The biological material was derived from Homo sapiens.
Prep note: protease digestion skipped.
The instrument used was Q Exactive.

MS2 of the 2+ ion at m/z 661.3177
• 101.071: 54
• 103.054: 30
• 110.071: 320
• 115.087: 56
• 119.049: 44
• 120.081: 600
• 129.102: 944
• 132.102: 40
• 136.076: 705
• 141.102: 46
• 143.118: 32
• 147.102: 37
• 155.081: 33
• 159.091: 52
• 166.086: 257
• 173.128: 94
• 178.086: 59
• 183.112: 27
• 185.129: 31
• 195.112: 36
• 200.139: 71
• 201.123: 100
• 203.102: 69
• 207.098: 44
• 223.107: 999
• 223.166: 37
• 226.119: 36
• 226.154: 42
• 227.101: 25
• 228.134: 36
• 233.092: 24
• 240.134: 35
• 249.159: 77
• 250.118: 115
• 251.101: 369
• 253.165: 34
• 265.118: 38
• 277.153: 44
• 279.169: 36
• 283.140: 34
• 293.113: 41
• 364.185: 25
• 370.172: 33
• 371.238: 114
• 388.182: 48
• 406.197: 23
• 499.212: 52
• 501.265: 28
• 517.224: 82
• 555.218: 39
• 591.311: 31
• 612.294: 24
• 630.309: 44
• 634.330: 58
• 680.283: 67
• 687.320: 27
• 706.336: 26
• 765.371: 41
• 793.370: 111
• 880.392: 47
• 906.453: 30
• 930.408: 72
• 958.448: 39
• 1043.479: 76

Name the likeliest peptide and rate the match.
  SYISDGKEYLF, almost certain

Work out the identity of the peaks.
[(120.081, "imm. F"), (136.076, "imm. Y"), (166.086, "y1"), (173.128, "IS-CO internal"), (183.112, "IS-H2O internal"), (201.123, "IS internal"), (223.107, "a2"), (233.092, "b2-H2O"), (249.159, "YI-CO internal"), (251.101, "b2"), (265.118, "EY-CO internal"), (277.153, "YI internal"), (279.169, "y2"), (293.113, "EY internal"), (364.185, "b3"), (388.182, "SDGK internal"), (406.197, "EYL internal"), (958.448, "y8")]

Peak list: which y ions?
y1, y2 and y8.